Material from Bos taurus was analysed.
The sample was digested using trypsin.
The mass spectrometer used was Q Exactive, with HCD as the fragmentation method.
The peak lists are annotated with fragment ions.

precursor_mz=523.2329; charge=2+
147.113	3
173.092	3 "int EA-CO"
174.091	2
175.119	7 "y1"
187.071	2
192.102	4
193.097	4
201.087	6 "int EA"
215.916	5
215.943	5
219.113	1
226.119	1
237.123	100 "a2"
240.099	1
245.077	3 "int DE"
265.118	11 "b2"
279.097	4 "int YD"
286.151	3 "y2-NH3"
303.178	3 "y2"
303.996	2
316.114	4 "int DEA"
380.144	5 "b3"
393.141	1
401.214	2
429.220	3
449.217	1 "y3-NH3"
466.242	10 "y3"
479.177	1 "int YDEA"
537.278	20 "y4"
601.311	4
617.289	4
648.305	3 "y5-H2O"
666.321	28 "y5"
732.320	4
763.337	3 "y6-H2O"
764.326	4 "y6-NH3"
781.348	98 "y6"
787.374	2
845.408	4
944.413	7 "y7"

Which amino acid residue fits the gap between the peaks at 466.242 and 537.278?
That is a gap of 71.036, so it matches alanine (A) (residue mass 71.037).

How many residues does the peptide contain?
The peptide is 8 residues long.

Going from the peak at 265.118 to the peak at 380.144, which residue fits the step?
The match is aspartate (D): gap 115.026, residue mass 115.027.

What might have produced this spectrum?
TYDEAYQR, probability 99%

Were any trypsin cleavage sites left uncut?
No missed sites.